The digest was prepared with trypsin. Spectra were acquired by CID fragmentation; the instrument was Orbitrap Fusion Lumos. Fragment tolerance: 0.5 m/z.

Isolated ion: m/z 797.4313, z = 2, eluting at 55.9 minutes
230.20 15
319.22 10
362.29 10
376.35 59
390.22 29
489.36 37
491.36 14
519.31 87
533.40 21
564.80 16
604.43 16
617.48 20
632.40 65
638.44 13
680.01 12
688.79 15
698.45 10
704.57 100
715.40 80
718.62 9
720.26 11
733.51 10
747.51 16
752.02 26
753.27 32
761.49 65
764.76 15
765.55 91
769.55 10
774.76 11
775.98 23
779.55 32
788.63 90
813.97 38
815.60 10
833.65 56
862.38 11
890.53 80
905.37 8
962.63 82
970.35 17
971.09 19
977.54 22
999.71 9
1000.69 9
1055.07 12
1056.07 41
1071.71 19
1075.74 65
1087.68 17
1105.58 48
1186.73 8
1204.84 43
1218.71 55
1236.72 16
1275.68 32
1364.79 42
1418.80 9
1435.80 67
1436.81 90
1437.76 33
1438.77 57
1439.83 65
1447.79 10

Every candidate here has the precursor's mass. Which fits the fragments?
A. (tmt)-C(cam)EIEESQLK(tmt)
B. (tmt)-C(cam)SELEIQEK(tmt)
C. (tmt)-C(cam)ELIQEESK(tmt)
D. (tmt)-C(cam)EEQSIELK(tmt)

The answer is A. Matching the b and y ions to the spectrum gives 16 for A, 4 for B, 8 for C and 9 for D.

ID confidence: firm
Marked peaks:
y(4): 704.57
parent-H2O++: 788.63
b(2): 519.31
y(6): 962.63
b(5): 890.53
b(4): 761.49
y(7): 1075.74
b(3): 632.40
y(1): 376.35
y(5): 833.65
b(8): 1218.71
b(7): 1105.58
y(8): 1204.84
y(2): 489.36
b(1): 390.22
b(6): 977.54
y(3): 617.48
b(7)-H2O: 1087.68
a(3): 604.43
a(2): 491.36
a(1): 362.29
a(4): 733.51
y(5)-H2O: 815.60
y(8)-H2O: 1186.73